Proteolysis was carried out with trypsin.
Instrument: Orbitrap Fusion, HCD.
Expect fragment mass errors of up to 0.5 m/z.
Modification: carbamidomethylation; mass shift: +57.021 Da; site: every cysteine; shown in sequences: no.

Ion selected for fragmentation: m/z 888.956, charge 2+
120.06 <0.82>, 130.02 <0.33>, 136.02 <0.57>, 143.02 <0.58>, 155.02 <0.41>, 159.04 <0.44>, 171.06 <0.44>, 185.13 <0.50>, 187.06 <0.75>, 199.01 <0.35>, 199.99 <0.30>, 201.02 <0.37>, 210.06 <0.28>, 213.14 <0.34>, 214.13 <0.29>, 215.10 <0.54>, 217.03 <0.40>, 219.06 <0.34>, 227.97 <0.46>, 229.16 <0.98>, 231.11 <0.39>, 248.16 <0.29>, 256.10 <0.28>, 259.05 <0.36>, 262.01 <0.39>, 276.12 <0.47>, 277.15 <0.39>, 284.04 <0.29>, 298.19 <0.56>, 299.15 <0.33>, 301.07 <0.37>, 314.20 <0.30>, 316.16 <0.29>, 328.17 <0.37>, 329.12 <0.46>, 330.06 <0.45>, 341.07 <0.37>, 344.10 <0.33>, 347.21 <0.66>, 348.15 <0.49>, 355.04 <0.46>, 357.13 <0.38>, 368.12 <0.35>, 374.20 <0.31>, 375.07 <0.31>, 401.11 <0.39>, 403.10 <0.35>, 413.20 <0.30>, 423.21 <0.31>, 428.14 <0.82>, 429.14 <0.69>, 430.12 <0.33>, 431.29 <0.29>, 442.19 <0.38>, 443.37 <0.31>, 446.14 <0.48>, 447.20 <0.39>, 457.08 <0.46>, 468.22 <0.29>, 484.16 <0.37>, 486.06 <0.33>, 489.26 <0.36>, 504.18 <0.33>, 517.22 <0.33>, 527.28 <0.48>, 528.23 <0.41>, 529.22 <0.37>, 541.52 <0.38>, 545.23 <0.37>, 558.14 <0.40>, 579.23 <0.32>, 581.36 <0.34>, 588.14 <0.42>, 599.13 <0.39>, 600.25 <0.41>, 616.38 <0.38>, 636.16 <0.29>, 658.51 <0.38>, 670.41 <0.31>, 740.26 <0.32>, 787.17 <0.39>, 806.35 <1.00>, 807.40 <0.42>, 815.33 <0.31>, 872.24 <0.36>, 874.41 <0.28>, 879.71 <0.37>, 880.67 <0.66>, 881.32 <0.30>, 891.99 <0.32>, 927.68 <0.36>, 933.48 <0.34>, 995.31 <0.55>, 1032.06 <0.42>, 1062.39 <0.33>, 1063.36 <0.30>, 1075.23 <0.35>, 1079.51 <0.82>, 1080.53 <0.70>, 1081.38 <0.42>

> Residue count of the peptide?
15 amino acid residues.

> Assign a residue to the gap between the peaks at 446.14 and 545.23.
The two peaks differ by 99.09; this matches valine (V), residue mass 99.07.

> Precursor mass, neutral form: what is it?
The m/z less the proton mass (1.00728), all multiplied by 2, is 1775.897 Da.

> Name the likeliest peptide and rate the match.
QFAVVAVEQAETYWK[Label:13C(6)15N(2)], probability 99%

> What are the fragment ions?
120.06 = F immonium | 347.21 = b3 | 136.02 = Y immonium | 446.14 = b4 | 276.12 = b2 | 159.04 = W immonium | 155.02 = y1 | 616.38 = b6 | 545.23 = b5 | 341.07 = y2 | 933.48 = y7 | 1062.39 = y8 | 504.18 = y3 | 248.16 = a2